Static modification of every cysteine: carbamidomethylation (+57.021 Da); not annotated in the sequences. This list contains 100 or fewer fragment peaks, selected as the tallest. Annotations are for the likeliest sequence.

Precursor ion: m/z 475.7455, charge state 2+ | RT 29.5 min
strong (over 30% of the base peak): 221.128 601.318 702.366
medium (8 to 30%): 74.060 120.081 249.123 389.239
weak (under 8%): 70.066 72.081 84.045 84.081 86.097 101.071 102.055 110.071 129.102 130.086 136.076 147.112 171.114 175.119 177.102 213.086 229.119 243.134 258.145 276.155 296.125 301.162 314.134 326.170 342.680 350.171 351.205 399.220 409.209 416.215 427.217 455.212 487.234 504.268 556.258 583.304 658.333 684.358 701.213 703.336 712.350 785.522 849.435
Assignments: imm(P) 70.066, a1 74.060, imm(E-H2O) 84.045, imm(K-NH3) 84.081, imm(L/I) 86.097, imm(E) 102.055, imm(F) 120.081, y1-H2O 129.102, y1-NH3 130.086, y1 147.112, int PD 213.086, a2 221.128, int DL 229.119, int LE 243.134, b2 249.123, y2-H2O 258.145, y2 276.155, int TPD-H2O 296.125, y5²⁺ 301.162, int TPD 314.134, int PDL 326.170, y6-H2O²⁺ 342.680, b3 350.171, y3 389.239, y7-H2O²⁺ 416.215, int TPDL 427.217, int PDLE 455.212, y4-NH3 487.234, y4 504.268, y5-H2O 583.304, y5 601.318, y6-H2O 684.358, y6 702.366, y7 849.435
Peptide candidates:
#1 TFTPDLEK [99%]
Molecular formula: C43H67N9O15
Cleavages seen: 7 of 7
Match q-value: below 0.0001
Species: Sordaria macrospora
Stretches of unproven order: none

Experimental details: Organism of origin: Sordaria macrospora. Recorded for this sample: strain: R19027 (wild type); genotype: wild type; genome: PRJNA391581; material: mycelium; time: 7 days; medium: BMM liquid medium; method: trypsin digestion, pH 8. Enzyme used for proteolysis: trypsin.